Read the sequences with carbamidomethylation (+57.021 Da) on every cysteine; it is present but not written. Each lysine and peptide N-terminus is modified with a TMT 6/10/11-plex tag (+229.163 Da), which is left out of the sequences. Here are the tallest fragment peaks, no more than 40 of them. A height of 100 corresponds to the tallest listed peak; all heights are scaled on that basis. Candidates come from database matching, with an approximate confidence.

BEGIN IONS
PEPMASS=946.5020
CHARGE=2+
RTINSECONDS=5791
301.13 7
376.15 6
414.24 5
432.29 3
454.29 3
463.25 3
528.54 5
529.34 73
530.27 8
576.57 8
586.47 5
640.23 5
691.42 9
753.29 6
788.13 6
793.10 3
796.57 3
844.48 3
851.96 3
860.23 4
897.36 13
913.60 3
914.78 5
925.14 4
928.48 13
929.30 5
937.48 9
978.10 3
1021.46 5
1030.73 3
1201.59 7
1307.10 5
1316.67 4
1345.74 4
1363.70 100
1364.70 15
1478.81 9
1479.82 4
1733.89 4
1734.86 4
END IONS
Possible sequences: {"AIN[Deamidated]GPTSASGDDISK": 0.95}
Modifications: deamidation on N3; Theoretical neutral mass: 1890.9940 Da; Species: Homo sapiens; Measured neutral mass: 1890.989 Da; Order taken from the database: P5-S7, A8-D11
What each peak is: 376.15: y_1 | 463.25: y_2 | 576.57: y_3 | 691.42: y_4 | 1021.46: y_8 | 1363.70: y_12 | 1478.81: y_13 | 796.57: y_14++ | 301.13: b_1 | 414.24: b_2 | 529.34: b_3 | 586.47: b_4 | 1201.59: b_11 | 1316.67: b_12 | 1345.74: y_12-H2O | 937.48: prec-H2O++ | 530.27: b_3 13C | 1364.70: y_12 13C | 1479.82: y_13 13C

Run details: Source organism: Homo sapiens. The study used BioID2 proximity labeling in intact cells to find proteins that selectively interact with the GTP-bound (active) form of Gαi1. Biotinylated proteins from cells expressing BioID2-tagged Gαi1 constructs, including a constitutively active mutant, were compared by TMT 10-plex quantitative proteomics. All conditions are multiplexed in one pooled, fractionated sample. The peptides result from digestion with trypsin. Fragmentation was carried out by CID, with Orbitrap Fusion as the instrument. The fragment scans are low resolution (about ±0.5 m/z).